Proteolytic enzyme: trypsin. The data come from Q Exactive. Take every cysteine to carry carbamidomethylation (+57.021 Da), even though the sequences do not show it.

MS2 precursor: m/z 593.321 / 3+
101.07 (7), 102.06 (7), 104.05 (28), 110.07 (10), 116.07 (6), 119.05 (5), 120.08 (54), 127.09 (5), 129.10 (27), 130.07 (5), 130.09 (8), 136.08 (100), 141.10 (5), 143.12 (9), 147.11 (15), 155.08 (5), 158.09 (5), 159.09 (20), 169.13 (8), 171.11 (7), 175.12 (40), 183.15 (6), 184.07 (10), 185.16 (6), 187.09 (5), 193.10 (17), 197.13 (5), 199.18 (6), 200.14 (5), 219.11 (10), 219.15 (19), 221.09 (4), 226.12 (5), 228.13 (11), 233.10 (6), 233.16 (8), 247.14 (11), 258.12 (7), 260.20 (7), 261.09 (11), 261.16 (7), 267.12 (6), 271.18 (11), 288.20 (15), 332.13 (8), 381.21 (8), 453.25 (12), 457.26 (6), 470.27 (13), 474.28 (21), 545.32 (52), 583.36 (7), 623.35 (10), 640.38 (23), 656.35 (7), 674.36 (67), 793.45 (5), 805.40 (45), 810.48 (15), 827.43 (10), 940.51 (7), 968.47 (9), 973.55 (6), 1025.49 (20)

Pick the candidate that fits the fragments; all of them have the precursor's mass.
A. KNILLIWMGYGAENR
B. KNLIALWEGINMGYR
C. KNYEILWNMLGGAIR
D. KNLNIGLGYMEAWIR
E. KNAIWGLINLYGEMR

It's D: KNLNIGLGYMEAWIR. Ion types: b and y; matched: 1 for A, 1 for B, 3 for C, 13 for D and 1 for E.

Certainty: 99%
Labelled peaks: y1 = 175.12, y2 = 288.20, y3 = 474.28, y4 = 545.32, y5 = 674.36, y6 = 805.40, y7 = 968.47, y8 = 1025.49, b4 = 470.27, b5 = 583.36, b6 = 640.38, b8 = 810.48, b9 = 973.55, y1-NH3 = 158.09, y2-NH3 = 271.18, y3-NH3 = 457.26, y5-H2O = 656.35, b2-NH3 = 226.12, b4-NH3 = 453.25, b6-NH3 = 623.35, b8-NH3 = 793.45, internal-IG-CO = 143.12, internal-IG = 171.11, internal-GY-CO = 193.10, internal-NL-CO = 200.14, internal-GY = 221.09, internal-NL = 228.13, internal-ME-CO = 233.10, internal-AW = 258.12, internal-ME = 261.09, internal-MEA = 332.13, imm. E = 102.06, imm. M = 104.05, imm. Y = 136.08, imm. W = 159.09